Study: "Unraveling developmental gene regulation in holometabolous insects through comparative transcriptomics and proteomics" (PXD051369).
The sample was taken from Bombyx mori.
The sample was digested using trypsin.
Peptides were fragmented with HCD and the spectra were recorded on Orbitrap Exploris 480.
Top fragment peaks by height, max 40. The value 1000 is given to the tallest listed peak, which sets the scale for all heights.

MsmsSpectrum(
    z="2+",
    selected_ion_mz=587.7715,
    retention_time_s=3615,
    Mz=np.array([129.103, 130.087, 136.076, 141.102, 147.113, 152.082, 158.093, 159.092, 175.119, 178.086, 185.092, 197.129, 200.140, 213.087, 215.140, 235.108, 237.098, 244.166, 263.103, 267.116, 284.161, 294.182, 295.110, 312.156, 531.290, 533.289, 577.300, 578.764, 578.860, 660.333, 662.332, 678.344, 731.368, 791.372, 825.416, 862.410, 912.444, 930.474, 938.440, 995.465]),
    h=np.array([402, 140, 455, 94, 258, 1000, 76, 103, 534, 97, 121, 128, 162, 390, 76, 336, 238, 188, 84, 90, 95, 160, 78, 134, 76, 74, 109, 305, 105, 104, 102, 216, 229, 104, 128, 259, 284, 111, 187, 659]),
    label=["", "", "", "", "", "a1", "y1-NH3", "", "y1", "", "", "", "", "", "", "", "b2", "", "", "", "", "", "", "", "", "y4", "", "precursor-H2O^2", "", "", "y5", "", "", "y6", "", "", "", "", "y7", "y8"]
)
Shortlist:
- (ac)-HGFEENLMR	fairly confident
Modifications: acetylation on the N-terminus | Formula: C50H75N15O16S | Calculated mass: 1173.5237 Da | Precursor error: +4.0 ppm | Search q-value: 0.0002 | Protein match: Lysozyme (P48816) | Position in protein: 33-41